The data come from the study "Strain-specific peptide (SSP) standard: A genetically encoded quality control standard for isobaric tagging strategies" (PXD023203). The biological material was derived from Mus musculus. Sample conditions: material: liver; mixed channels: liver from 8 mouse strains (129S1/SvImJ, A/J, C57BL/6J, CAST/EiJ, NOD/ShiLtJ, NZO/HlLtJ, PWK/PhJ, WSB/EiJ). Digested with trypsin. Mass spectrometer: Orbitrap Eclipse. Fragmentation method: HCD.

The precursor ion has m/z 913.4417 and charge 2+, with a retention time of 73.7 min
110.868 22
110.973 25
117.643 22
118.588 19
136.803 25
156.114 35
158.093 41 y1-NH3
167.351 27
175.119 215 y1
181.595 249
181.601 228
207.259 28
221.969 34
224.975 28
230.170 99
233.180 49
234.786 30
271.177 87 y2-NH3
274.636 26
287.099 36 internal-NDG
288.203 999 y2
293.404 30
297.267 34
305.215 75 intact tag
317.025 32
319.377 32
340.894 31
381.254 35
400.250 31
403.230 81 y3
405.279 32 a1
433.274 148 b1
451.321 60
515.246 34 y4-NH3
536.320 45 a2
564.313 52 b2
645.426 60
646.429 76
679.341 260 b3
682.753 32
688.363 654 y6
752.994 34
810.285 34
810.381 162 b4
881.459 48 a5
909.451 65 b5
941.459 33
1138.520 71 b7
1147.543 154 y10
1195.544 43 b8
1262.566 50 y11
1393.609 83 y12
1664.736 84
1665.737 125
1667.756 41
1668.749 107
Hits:
1) [+304.2071]-QMDMVNDGVEDLR (confidence 0.99)
Mods: a TMTpro tag on the N-terminus; Elemental formula: C68[13C]7H125N19[15N]2O27S2; Calculated mass: 1824.8671 Da; Explained intensity: 65%; Backbone bonds with an ion: 10 of 12; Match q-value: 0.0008; Measured neutral mass: 1824.869 Da; Termini: one end was not made by the enzyme; Order not shown by the fragments: N6-D7, V9-E10